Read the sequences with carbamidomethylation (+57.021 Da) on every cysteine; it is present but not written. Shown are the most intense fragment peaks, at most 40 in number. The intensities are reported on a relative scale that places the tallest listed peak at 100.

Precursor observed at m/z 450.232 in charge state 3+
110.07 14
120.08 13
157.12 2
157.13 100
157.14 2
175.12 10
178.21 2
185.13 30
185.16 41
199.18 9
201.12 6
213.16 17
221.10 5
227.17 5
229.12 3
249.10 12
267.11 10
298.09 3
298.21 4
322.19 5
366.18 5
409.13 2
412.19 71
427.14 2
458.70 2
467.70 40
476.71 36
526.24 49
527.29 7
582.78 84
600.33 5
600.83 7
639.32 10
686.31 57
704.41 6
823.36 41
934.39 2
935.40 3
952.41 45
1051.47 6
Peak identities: 175.12 (y1+ +R) | 322.19 (y2+ +F) | 686.31 (y5+ +CGF) | 823.36 (y6+ +H) | 412.19 (y6++) | 952.41 (y7+ +E) | 476.71 (y7++) | 1051.47 (y8+ +V) | 526.24 (y8++) | 582.78 (y9++ +L) | 639.32 (y10++ +L) | 185.13 (b2+ +AL) | 298.21 (b3+ +L) | 467.70 (y7-H2O++) | 157.13 (a2+) | 185.16 (int LV-CO) | 199.18 (int LL-CO) | 201.12 (int VE-CO) | 213.16 (int LV) | 227.17 (int LL) | 229.12 (int VE) | 249.10 (int EH-H2O) | 267.11 (int EH) | 298.09 (int HC) | 366.18 (int VEH) | 409.13 (int EHC-H2O) | 427.14 (int EHC) | 110.07 (immonium H) | 120.08 (immonium F)
Peptide: ALLVEHCGFFR (prob. 0.99)
Modifications: only the fixed ones | Molecular formula: C62H93N17O15S | Explained intensity: 94% | Measured neutral mass: 1347.674 Da | Order taken from the database: C7-F9

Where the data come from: Recorded for this sample: run type: standard; material: synthetic tryptic peptide pool. Spectra from Orbitrap Fusion ETD, fragmentation method HCD. Sample: chemically synthesised peptides.